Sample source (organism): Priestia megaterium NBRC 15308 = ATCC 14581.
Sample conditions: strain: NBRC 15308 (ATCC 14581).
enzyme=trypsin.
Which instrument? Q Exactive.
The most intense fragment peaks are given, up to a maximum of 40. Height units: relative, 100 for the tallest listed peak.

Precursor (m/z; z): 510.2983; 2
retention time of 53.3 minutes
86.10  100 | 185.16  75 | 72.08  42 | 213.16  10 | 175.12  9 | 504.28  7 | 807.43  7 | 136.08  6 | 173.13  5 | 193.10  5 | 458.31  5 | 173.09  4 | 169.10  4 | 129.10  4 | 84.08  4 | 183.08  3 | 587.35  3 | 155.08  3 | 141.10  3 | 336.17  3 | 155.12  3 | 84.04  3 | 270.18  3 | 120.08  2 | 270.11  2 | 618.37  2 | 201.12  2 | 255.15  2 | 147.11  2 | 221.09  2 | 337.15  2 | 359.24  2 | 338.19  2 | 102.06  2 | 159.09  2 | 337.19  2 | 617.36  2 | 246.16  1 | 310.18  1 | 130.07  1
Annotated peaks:
- 86.10: immonium L/I
- 185.16: a2
- 72.08: immonium V
- 213.16: b2
- 175.12: y1
- 807.43: y7
- 136.08: immonium Y
- 193.10: int(GY-CO)
- 458.31: y4
- 587.35: y5
- 84.04: immonium E-H2O
- 270.18: b3
- 221.09: int(GY)
- 359.24: y3
- 102.06: immonium E
- 246.16: y2
ID: VIGYEVLAR
Probability correct: 99%
Mods: none
Precursor error: +0.9 ppm
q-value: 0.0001
Source protein: Uncharacterized protein (BG04_3618, A0A0B6AQL0)
Location: 28-36
Organism: Priestia megaterium
Neutral mass: 1018.582 Da
Residues whose order the peaks leave open: V1-I2